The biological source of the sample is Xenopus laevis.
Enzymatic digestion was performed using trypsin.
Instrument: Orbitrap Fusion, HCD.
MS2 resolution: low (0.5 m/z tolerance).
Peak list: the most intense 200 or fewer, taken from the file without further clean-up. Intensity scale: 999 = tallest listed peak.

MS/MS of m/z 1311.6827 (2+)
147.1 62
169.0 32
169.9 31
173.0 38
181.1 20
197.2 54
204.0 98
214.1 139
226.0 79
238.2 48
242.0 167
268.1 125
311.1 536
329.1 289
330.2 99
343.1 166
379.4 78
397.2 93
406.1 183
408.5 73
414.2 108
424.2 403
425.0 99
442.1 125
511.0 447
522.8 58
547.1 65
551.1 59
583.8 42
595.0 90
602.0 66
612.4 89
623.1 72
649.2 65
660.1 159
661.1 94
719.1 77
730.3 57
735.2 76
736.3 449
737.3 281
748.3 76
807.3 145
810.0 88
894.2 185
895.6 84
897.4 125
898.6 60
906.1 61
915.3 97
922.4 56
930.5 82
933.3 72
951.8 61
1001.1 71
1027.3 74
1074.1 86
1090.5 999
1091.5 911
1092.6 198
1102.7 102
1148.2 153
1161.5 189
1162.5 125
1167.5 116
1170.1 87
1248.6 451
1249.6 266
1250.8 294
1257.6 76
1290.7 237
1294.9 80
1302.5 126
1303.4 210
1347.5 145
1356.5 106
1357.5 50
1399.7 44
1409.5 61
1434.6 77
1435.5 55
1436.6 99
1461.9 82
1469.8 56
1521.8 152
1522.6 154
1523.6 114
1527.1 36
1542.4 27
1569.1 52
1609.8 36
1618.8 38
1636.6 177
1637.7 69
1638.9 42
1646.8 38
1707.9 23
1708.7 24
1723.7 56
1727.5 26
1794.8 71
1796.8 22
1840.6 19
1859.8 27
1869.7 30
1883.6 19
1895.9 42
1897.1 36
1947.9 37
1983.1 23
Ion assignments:
y1 147.1
a2 214.1
b2 242.0
b3-18 311.1
b3 329.1
y3 343.1
y4-17 397.2
y4 414.2
b4-18 424.2
b4 442.1
y5 511.0
b6-17 623.1
y7 736.3
y8 807.3
y9 894.2
b9-18 897.4
b9-18 iso1 898.6
b9 915.3
y11 1090.5
y12 1161.5
y12 iso1 1162.5
y13 1248.6
y13 iso1 1249.6
b13-18 1257.6
precursor-18^2 1302.5
y14 1347.5
b14-18 1356.5
y15 1434.6
y15 iso1 1435.5
y16 1521.8
y16 iso1 1522.6
y17-18 1618.8
y17 1636.6
y17 iso1 1637.7
y18 1707.9
y18 iso1 1708.7
y19 1794.8
b20-17 1869.7
y20 1895.9
y20 iso1 1897.1
Top candidate: QISIPTSTSADSSVSAPVSAPQPAPVK (prob. 99%)
Mods: none
Elemental formula: C113H188N30O41
Error: -1.5 ppm
Intensity explained: 52%
Backbone bonds with an ion: 20 of 26
Observed mass: 2621.351 Da
Residues the ladder does not order: Q1-I2, P5-S7, P17-V18, P21-Q22, P25-V26